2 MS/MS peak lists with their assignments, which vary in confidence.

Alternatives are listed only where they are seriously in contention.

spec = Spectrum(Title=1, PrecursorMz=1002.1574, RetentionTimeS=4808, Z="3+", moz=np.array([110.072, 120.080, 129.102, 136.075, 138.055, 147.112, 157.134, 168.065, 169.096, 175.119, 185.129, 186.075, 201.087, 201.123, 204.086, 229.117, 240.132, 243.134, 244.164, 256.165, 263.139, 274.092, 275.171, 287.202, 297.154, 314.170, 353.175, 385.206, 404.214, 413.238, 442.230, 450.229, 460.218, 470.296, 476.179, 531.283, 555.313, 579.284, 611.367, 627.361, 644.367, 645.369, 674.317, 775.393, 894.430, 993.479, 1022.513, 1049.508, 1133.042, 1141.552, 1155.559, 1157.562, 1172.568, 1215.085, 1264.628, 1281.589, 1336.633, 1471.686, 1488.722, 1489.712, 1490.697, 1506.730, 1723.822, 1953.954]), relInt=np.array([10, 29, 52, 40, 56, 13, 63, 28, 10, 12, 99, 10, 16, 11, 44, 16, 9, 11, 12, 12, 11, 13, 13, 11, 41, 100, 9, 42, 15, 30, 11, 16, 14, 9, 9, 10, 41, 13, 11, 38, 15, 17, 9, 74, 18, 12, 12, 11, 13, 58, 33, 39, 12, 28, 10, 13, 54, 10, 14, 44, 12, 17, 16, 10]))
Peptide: ALEVYFPAQYVDQTDLEKYNNVEAGK
Certainty: probable
PTMs: none; Matched intensity: 44%; Bond coverage: 11 of 25; Protein: Hydroxymethylglutaryl-CoA synthase, mitochondrial (HMGCS2, P54868); Neutral mass: 3003.450 Da; Order taken from the database: A1-L2, P7-Q9, Y10-V11, D12-K18, Y19-V22, A24-G25
Identified fragments:
imm. F 120.080
y1-H2O 129.102
imm. Y 136.075
y1 147.112
a2 157.134
b2 185.129
y3 275.171
int. PAQ 297.154
b3 314.170
y4 404.214
b4 413.238
int. PAQY 460.218
int. PAQYVD 674.317
y8 894.430
y17^2 993.479
y20-NH3^2 1133.042
y20^2 1141.552
y21^2 1215.085
b11-NH3 1264.628
b13-H2O 1506.730
y15 1723.822

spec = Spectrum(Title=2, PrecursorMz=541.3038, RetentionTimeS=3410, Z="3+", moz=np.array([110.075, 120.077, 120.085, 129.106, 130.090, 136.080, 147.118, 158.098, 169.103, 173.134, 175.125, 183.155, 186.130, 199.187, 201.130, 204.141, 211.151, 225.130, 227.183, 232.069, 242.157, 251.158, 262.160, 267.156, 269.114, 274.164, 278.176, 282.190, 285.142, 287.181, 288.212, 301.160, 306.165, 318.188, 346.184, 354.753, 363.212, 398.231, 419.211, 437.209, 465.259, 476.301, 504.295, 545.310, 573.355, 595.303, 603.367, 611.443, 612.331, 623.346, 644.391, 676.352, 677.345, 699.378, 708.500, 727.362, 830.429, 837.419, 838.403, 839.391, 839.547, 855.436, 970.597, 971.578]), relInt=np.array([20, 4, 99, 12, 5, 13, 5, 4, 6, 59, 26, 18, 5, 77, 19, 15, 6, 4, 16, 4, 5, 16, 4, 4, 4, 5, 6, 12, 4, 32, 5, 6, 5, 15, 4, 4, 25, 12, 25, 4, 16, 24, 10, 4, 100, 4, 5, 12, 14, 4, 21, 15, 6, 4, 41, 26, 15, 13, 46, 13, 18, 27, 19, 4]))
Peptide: KIQKLLQDFFNGK[Carbamyl]
Certainty: uncertain
Neutral mass: 1620.890 Da
Identified fragments: none made

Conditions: Origin (species): Homo sapiens. Method used for fragmentation: HCD.